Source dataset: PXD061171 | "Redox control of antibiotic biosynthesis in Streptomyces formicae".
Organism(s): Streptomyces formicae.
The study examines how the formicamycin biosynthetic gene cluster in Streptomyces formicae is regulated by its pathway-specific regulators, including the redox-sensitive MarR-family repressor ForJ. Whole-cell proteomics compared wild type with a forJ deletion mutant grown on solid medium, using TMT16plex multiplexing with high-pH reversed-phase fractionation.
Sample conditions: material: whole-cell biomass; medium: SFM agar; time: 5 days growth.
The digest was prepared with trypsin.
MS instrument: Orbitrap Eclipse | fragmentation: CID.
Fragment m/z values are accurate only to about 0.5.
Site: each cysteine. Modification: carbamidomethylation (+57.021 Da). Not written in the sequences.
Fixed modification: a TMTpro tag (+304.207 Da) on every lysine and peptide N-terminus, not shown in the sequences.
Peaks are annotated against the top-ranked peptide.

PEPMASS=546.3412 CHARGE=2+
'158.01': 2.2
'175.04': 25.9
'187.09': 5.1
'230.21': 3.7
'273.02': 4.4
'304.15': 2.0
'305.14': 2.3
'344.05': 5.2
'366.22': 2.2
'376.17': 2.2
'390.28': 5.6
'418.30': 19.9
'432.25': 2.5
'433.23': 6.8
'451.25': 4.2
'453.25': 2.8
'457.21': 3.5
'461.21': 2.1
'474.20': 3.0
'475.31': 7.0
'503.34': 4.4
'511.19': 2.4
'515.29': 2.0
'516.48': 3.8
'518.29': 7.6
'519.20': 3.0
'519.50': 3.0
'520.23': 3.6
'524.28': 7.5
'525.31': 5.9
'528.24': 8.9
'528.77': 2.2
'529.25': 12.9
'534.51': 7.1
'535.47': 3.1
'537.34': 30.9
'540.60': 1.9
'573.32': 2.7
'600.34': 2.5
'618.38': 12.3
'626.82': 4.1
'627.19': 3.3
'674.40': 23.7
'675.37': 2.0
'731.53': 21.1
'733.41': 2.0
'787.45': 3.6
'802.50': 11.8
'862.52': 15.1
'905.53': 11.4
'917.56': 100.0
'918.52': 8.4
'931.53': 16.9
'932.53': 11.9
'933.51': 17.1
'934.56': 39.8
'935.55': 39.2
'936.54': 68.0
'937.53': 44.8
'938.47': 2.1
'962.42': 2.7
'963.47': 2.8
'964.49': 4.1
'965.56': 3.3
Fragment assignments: 175.04 [y1]; 474.20 [y4]; 573.32 [y5]; 674.40 [y6]; 418.30 [b1]; 618.38 [b3]; 731.53 [b4]; 802.50 [b5]; 917.56 [b6]; 158.01 [y1-NH3]; 273.02 [y2-NH3]; 344.05 [y3-NH3]; 457.21 [y4-NH3]; 600.34 [b3-H2O]; 390.28 [a1]; 537.34 [parent-H2O++]; 675.37 [y6 iso1]; 918.52 [b6 iso1]
Top candidate: ITVLADR
Conf.: near certain, 99%
Formula: C42[13C]7H87N11[15N]2O14
Share of listed intensity explained: 41%
Cleavages seen: 6 of 6
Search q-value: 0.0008
Protein: Gluconolactonase (KY5_7883c, A0A291QMF2)
Position in protein: 111-117
Taxon: Streptomyces formicae